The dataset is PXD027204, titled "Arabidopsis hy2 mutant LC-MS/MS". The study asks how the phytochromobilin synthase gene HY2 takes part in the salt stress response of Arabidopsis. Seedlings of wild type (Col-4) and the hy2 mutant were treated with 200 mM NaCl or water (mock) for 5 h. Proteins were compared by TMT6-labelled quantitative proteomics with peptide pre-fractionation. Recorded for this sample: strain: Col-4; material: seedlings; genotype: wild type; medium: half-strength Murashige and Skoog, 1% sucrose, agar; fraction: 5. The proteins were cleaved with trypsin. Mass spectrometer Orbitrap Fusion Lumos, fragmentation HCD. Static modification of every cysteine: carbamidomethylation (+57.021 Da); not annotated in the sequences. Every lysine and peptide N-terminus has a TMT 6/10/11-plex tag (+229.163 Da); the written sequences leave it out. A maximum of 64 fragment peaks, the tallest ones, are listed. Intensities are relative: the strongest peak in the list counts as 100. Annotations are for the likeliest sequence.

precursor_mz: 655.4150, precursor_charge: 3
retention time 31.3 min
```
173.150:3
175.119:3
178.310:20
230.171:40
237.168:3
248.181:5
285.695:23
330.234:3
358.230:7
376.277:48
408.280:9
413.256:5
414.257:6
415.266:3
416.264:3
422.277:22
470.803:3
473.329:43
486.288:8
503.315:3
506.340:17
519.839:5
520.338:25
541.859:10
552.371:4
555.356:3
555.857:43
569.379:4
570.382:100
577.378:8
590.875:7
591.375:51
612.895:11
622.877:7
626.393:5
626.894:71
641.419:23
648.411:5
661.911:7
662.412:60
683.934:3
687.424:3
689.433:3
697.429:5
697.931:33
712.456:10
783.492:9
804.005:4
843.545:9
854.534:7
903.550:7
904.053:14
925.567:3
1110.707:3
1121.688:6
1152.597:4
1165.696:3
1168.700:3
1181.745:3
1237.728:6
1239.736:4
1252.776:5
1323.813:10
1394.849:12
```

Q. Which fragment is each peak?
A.
  376.277 y1
  473.329 y2
  237.168 y2(2+)
  570.382 y3
  285.695 y3(2+)
  641.419 y4
  712.456 y5
  783.492 y6
  854.534 y7
  925.567 y8
  1121.688 y10
  804.005 y12(2+)
  358.230 b1
  486.288 b2
  843.545 b3
  422.277 b3(2+)
  470.803 b4(2+)
  520.338 b5(2+)
  1110.707 b6
  555.857 b6(2+)
  1181.745 b7
  591.375 b7(2+)
  1252.776 b8
  626.894 b8(2+)
  1323.813 b9
  662.412 b9(2+)
  1394.849 b10
  697.931 b10(2+)
  552.371 y3-18
  330.234 a1
  230.171 tag ion

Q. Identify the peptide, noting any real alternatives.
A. QQKPVAAAAAPPK
Certainty: high